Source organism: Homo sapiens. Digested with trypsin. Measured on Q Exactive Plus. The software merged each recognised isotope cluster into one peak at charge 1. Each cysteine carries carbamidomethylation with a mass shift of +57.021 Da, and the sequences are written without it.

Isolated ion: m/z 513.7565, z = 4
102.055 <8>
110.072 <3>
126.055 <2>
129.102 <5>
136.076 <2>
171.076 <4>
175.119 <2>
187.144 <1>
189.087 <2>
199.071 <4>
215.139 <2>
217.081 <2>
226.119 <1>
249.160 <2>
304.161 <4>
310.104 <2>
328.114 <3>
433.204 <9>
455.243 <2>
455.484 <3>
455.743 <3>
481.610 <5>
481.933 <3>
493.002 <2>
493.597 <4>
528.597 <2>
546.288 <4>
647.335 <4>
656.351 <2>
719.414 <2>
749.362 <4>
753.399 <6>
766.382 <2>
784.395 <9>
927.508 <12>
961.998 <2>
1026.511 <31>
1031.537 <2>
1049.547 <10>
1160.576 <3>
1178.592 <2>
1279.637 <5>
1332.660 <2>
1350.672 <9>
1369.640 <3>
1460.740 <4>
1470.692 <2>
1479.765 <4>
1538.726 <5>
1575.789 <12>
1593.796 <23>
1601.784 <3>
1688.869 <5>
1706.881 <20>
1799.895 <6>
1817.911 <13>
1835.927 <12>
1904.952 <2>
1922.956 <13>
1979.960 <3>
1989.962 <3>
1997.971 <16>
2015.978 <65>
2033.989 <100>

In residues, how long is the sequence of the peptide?
17 residues in total.

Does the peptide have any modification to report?
No modification to report.

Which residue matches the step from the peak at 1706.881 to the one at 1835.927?
It works out to 129.046, which fits glutamate (E) (residue mass 129.043).

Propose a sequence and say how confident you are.
ESEIDKATEHKHTLEER, 0.99

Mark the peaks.
y13	1593.796
y14	1706.881
y16	1922.956
y15-H2O	1817.911
y13-H2O	1575.789
y15	1835.927
y8	1049.547
y3	433.204
y6	784.395
y11	1350.672
a1	102.055
y10	1279.637
y14-H2O	1688.869
b2-H2O	199.071
y4	546.288
y12+++	493.597
y5	647.335
y2	304.161
b14-H2O	1601.784
immonium H	110.072
b3-H2O	328.114
y9-H2O	1160.576
a2	189.087
y1	175.119
y8-H2O	1031.537
y9	1178.592
y11-H2O	1332.660
y16-H2O	1904.952
b2	217.081
y6-H2O	766.382